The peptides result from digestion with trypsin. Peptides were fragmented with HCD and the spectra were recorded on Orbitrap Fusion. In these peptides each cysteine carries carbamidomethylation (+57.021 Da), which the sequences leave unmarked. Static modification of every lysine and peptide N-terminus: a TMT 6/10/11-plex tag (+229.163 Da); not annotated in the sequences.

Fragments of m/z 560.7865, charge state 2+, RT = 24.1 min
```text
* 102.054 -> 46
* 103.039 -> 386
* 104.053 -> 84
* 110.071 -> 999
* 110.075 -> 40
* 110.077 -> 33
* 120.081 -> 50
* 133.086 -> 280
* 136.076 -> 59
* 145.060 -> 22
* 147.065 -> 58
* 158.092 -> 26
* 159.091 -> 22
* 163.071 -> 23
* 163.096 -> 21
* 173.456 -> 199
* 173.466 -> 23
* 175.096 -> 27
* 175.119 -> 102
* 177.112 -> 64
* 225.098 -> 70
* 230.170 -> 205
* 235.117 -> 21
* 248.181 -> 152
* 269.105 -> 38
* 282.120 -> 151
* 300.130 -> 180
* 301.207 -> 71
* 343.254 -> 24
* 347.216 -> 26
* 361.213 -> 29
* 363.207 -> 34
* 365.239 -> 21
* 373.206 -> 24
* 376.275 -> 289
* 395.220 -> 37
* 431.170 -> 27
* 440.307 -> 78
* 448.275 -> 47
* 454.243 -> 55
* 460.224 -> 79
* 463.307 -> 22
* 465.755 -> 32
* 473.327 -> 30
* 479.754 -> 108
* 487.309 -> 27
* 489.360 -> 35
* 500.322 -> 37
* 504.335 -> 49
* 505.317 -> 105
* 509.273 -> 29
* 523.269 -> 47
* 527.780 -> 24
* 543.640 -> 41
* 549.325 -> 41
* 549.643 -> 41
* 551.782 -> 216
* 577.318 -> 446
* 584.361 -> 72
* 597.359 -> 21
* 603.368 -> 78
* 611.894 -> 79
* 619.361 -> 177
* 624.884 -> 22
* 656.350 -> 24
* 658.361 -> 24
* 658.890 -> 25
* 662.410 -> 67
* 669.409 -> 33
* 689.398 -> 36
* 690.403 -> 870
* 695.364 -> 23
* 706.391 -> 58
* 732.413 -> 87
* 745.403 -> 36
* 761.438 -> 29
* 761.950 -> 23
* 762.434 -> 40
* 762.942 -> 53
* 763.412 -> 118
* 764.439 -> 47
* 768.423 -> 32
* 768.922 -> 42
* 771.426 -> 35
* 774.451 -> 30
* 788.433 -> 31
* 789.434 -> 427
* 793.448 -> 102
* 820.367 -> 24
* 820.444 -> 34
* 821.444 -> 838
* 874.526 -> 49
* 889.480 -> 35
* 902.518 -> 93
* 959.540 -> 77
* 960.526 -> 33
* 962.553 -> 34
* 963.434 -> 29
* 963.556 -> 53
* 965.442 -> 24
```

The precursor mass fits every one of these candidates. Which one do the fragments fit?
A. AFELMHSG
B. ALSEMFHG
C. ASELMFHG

Option A: AFELMHSG.

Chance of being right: 0.99
Assigned peaks: 102.054 imm E, 104.053 imm M, 110.071 imm H, 120.081 imm F, 145.060 y2-H2O, 163.071 y2, 225.098 internal-HS, 230.170 intact tag, 269.105 internal-MH, 282.120 y3-H2O, 300.130 y3, 301.207 b1, 431.170 y4, 448.275 b2, 479.754 b6²⁺, 523.269 b7²⁺, 549.325 a3, 551.782 p-H2O²⁺, 577.318 b3, 662.410 a4, 690.403 b4, 793.448 a5, 820.367 y7, 821.444 b5